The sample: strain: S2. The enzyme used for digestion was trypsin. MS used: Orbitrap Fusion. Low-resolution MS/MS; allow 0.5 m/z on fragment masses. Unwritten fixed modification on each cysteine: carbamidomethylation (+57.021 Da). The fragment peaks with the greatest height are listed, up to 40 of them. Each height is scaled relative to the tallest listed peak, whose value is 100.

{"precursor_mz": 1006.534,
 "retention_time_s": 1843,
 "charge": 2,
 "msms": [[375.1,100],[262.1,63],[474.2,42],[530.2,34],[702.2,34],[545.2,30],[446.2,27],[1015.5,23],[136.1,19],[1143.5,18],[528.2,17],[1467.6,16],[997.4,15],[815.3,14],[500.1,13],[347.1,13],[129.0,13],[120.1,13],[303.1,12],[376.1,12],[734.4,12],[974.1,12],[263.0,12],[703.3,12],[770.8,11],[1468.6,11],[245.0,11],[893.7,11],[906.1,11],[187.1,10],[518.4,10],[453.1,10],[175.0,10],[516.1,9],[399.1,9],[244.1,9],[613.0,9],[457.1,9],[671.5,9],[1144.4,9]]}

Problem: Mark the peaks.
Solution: y1 +R (175.0); y3 +GA (303.1); y5 +QV (530.2); y7 +GD (702.2); y8 +I (815.3); y10 +SL (1015.5); y11 +Q (1143.5); y14 +PNL (1467.6); y14(2+) (734.4); b2 +M(ox)N (262.1); b3 +L (375.1); b4 +V (474.2); b5 +A (545.2); b2-18 (244.1); b2-17 (245.0); b4-17 (457.1); b5-17 (528.2); a1 (120.1); a3 (347.1); a4 (446.2); b3 iso1 (376.1); y7 iso1 (703.3); y11 iso1 (1144.4); y14 iso1 (1468.6)

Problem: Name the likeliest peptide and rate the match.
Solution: M(ox)NLVAPNLQSLIGDQVGAR
Confidence in the match: firm, 99%

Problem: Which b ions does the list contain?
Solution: b2, b3, b4 and b5.

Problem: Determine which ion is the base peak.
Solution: At m/z 375.1 the ion is b3, which denotes the first 3 residues (MNL), charge 1+.

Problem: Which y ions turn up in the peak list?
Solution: y1, y3, y5, y7, y8, y10, y11 and y14.

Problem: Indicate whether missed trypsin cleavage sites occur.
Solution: Missed sites: 0.